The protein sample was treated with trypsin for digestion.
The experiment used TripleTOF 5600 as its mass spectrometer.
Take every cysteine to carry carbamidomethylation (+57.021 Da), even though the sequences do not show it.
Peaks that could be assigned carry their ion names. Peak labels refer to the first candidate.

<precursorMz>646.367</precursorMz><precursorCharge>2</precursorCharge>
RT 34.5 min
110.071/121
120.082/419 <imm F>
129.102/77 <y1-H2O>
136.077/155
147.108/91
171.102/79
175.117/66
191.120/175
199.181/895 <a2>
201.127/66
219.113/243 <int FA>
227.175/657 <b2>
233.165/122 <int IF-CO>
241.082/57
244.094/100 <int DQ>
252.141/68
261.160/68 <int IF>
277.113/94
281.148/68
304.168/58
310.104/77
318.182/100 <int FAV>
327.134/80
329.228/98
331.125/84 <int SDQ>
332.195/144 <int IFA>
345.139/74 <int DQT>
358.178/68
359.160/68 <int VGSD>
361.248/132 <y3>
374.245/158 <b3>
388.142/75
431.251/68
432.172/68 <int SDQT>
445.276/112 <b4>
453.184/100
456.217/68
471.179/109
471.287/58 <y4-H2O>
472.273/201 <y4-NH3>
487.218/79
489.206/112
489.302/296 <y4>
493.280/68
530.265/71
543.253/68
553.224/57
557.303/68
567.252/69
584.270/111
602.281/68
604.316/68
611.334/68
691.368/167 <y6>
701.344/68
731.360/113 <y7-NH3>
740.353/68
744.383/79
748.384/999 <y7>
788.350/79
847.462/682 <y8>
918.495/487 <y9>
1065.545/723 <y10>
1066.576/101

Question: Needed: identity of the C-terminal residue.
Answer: Lysine [K].

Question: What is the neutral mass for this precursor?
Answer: 1290.719 Da = 2 × (m/z − 1.00728).

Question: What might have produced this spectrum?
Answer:
- IIFAVGSDQTLK, 0.99